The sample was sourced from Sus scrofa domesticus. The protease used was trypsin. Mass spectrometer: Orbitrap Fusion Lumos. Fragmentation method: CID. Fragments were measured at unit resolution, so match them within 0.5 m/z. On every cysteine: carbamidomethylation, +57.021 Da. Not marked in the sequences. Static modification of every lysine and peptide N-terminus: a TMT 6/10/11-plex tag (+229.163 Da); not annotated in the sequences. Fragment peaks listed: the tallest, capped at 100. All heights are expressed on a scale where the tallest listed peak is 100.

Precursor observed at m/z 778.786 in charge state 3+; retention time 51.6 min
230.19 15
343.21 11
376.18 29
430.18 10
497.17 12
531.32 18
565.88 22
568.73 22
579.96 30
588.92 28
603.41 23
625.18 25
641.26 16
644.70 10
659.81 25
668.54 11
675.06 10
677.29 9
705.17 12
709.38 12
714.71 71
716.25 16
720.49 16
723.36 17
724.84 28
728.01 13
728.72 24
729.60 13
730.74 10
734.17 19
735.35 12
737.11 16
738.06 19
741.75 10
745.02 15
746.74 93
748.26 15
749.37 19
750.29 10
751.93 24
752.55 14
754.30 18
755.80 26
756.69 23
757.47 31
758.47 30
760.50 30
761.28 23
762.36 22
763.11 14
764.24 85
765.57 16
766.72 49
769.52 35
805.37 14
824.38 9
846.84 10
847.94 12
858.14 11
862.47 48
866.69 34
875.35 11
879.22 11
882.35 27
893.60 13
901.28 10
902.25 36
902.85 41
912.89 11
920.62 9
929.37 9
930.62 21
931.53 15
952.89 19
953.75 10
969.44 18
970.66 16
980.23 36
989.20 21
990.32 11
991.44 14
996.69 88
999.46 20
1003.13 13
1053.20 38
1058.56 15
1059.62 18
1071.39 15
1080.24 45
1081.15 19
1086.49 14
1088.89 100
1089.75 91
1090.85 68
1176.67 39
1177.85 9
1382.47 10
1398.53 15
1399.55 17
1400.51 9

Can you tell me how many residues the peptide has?
18 amino acid residues.

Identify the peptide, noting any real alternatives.
LSTPSSVTRPPGTVFTTK (near certain)

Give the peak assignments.
996.69 [y17++], 766.72 [y12++], 902.85 [y15++], 1176.67 [y9], 980.23 [b17++], 579.96 [b9++], 376.18 [y1], 588.92 [y9++], 531.32 [b3], 805.37 [b14++], 343.21 [b1], 879.22 [b15++], 430.18 [b2], 677.29 [b11++], 824.38 [y5], 1177.85 [y9 M+1]